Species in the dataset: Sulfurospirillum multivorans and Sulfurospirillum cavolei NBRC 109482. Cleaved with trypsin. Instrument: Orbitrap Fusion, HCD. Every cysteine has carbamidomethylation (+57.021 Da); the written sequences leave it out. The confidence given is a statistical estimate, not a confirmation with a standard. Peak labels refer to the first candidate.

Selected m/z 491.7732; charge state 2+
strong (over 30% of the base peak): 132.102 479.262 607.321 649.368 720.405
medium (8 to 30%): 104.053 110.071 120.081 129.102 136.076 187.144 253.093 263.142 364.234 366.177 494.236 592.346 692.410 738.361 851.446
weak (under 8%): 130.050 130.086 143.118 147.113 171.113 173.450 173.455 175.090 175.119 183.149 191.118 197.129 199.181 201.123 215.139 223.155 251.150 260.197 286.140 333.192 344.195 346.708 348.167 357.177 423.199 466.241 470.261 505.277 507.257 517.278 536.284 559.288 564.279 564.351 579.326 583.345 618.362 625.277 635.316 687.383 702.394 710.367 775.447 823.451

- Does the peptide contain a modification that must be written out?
  No, nothing to report.

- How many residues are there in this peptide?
  9 amino acid residues.

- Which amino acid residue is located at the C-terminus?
  L/I (leucine or isoleucine).

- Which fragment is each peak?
  y1 +L	132.102
y2 +M	263.142
b3 +IIH	364.234
b4 +D	479.262
b5 +I	592.346
b6 +G	649.368
b7 +A	720.405
b8 +M	851.446
y7-H2O	738.361
b7-H2O	702.394
a2	199.181
a5	564.351
a7	692.410
a8	823.451
IG-CO internal	143.118
IG internal	171.113
IH-CO internal	223.155
IH internal	251.150
HD internal	253.093
DIG internal	286.140
DIGA internal	357.177
IHD internal	366.177
HDIG internal	423.199
M immonium	104.053
H immonium	110.071

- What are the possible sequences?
  IIHDIGAML [0.99]

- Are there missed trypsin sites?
  The peptide contains none.

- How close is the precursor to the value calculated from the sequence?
  The m/z calculates to 491.7731, so the error is +0.1 ppm.

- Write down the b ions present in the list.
  b3, b4, b5, b6, b7 and b8.

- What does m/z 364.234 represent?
  That's b3 at m/z 364.234, in other words the first 3 residues (IIH), charge 1+.